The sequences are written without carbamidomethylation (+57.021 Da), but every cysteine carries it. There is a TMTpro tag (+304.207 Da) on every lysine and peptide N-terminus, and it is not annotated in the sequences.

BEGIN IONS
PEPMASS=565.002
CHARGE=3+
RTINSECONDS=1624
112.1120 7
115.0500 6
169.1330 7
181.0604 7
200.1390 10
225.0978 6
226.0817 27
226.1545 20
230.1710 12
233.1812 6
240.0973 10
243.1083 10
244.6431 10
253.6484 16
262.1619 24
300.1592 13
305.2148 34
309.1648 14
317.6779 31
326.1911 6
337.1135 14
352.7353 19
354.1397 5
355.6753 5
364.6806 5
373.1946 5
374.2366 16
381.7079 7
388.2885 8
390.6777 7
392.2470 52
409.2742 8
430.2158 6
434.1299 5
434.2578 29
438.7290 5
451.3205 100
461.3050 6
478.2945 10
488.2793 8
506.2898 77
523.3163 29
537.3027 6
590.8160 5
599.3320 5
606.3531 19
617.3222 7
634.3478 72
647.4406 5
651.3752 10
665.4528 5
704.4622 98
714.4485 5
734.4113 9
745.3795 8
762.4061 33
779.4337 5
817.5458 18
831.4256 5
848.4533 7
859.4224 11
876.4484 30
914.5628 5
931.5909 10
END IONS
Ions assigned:
  243.1083 internal-NQ
  305.2148 intact tag
  352.7353 y4++
  392.2470 b1
  409.2742 y5++
  451.3205 y1
  478.2945 a2
  488.2793 b2-H2O
  506.2898 b2
  606.3531 a3
  617.3222 b3-NH3
  634.3478 b3
  647.4406 y3
  651.3752 y9++
  704.4622 y4
  734.4113 a4
  745.3795 b4-NH3
  762.4061 b4
  817.5458 y5
  848.4533 a5
  859.4224 b5-NH3
  876.4484 b5
  914.5628 y6-NH3
  931.5909 y6
Call: SNQQNLGT(-h2o)IK
Match probability: 85%
Monoisotopic mass: 1691.9816 Da
Explained intensity: 61%
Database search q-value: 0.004
From protein: Ribonucleoside-diphosphate reductase large subunit (RRM1, P23921)
Species: Homo sapiens
Precursor neutral mass: 1691.984 Da

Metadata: The sample derives from Homo sapiens. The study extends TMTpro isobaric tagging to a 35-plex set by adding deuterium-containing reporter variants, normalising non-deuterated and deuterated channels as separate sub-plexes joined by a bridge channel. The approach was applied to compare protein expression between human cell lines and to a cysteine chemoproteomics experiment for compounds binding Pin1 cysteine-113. Experimental condition: material: cells. Digest: trypsin. The technique used to fragment the peptides was HCD.